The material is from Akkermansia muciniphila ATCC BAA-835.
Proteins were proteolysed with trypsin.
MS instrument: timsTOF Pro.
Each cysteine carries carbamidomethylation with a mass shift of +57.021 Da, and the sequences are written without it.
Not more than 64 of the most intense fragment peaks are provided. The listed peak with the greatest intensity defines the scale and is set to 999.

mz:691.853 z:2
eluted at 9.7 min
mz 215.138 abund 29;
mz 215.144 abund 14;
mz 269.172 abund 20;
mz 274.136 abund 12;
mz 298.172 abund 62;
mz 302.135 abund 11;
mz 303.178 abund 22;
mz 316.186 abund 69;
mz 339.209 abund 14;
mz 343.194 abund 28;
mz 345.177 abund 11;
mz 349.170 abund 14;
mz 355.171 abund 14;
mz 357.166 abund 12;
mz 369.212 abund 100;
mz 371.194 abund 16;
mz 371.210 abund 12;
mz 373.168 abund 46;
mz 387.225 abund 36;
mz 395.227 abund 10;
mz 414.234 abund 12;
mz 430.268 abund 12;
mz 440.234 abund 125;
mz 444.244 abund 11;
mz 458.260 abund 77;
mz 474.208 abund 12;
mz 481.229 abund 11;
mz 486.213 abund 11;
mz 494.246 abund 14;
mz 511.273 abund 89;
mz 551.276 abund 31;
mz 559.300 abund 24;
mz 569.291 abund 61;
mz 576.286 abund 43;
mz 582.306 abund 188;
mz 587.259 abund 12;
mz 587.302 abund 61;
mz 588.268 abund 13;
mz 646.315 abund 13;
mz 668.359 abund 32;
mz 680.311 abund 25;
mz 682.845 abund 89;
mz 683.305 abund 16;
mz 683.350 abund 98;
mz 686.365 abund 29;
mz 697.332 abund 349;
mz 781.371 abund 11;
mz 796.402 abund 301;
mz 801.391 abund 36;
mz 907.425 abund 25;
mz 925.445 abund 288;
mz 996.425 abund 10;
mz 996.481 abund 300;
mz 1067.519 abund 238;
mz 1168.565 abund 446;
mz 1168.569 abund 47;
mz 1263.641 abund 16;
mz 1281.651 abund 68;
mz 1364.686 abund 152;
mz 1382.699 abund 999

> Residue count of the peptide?
13 residues long.

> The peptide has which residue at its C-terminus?
Arginine (R)

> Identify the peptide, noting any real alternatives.
TLTAAEVDAAHQR (confidence 99%)

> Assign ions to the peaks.
* 303.18 = y2 +QR
* 440.23 = y3 +H
* 511.27 = y4 +A
* 582.31 = y5 +A
* 697.33 = y6 +D
* 349.17 = y6²⁺
* 796.40 = y7 +V
* 925.45 = y8 +E
* 996.48 = y9 +A
* 1067.52 = y10 +A
* 1168.57 = y11 +T
* 1281.65 = y12 +L
* 215.14 = b2 +TL
* 316.19 = b3 +T
* 387.23 = b4 +A
* 458.26 = b5 +A
* 587.30 = b6 +E
* 686.37 = b7 +V
* 801.39 = b8 +D
* 494.25 = y4-NH3
* 680.31 = y6-NH3
* 907.43 = y8-H2O
* 1263.64 = y12-H2O
* 298.17 = b3-H2O
* 369.21 = b4-H2O
* 569.29 = b6-H2O
* 668.36 = b7-H2O
* 430.27 = a5
* 682.85 = parent-H2O²⁺
* 683.35 = parent-NH3²⁺
* 1382.70 = parent
* 373.17 = internal TAAE

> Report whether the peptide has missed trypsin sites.
None were missed.

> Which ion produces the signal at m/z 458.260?
The signal at m/z 458.260 is annotated b5: the first 5 residues (TLTAA), charge 1+.

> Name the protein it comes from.
Phenylalanine--tRNA ligase beta subunit (pheT, B2UP38), residues 812 to 824.